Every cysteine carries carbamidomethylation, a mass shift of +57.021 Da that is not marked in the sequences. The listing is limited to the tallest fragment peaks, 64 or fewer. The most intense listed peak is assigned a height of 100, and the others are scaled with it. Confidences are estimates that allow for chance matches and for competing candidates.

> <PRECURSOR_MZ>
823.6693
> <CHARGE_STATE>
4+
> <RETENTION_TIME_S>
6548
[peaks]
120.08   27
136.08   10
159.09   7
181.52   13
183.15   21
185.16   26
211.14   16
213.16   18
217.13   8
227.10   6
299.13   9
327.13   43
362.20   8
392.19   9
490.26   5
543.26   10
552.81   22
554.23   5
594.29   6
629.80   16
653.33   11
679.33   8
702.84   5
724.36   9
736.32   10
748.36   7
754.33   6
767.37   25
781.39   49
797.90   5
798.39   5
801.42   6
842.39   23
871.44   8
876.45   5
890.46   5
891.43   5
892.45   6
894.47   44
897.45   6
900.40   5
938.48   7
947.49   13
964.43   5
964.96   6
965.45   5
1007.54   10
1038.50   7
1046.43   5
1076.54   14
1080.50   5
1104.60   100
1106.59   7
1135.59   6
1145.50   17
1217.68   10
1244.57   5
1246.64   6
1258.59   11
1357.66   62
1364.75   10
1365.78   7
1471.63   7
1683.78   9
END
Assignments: 362.20 y(4); 490.26 y(5) +Q; 653.33 y(6) +Y; 724.36 y(7) +A; 781.39 y(8) +G; 894.47 y(9) +I; 1007.54 y(10) +I; 1104.60 y(11) +P; 552.81 y(11)++; 1217.68 y(12) +L; 1364.75 y(13) +F; 213.16 b(2) +LV; 1258.59 b(11); 629.80 b(11)++; 1357.66 b(12) +V; 679.33 b(12)++; 1683.78 b(15) +PDN; 842.39 b(15)++; 876.45 y(9)-H2O; 185.16 a(2); 183.15 internal LP-CO; 211.14 internal LP; 327.13 internal PDN; 392.19 internal PFF; 120.08 F immonium; 136.08 Y immonium
Proposed peptide: LVYEVNAHANM(ox)VPDNPFFLPIIGAYQGASK
Chance of being right: 90%
Mods: oxidation on M11; Elemental formula: C152H227N37O43S; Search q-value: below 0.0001; From protein: Serine/threonine-protein kinase WNG1 (ROP35, A0A7J6K7Y0); Location: 407-436

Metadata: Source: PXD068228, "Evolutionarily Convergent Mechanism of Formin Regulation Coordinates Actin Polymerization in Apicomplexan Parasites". The sample was sourced from Toxoplasma gondii ME49. The sample: strain: ME49; extract: in-gel tryptic digest. Enzyme used for proteolysis: trypsin. Run on Orbitrap Eclipse.